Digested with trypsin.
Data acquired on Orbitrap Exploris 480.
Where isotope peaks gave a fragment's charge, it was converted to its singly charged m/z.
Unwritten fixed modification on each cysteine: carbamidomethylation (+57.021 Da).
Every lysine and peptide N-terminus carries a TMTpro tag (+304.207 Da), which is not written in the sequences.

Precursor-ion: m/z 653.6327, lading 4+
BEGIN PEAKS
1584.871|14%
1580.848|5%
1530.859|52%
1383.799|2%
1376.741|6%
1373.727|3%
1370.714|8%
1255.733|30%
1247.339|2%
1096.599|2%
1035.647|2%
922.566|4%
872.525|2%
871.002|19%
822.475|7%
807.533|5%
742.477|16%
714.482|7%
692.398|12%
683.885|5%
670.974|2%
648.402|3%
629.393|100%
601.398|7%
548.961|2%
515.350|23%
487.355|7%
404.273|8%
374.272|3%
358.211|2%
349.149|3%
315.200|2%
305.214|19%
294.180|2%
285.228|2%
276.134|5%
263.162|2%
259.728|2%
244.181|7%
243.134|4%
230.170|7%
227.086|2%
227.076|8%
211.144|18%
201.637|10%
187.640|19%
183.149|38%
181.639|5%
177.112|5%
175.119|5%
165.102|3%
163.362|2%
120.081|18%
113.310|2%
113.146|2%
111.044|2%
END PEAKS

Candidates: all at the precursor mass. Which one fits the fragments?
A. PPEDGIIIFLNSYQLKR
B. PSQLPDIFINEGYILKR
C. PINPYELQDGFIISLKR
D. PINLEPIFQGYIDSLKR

D = PINLEPIFQGYIDSLKR. How many b and y ions match? 1 for A, 1 for B, 5 for C and 14 for D.

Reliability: 99%
Fragment matches: 120.081 = imm. F; 175.119 = y1; 183.149 = internal PI-CO; 211.144 = internal PI; 243.134 = internal LE; 276.134 = internal FQ; 305.214 = whole tag; 349.149 = internal QGY; 358.211 = internal PIF; 374.272 = a1; 404.273 = y4²⁺; 487.355 = a2; 515.350 = b2; 601.398 = a3; 629.393 = b3; 683.885 = y9-NH3²⁺; 692.398 = y9²⁺; 714.482 = a4; 742.477 = b4; 807.533 = y4; 822.475 = y11²⁺; 871.002 = y12²⁺; 922.566 = y5; 1035.647 = y6; 1255.733 = y8; 1383.799 = y9; 1530.859 = y10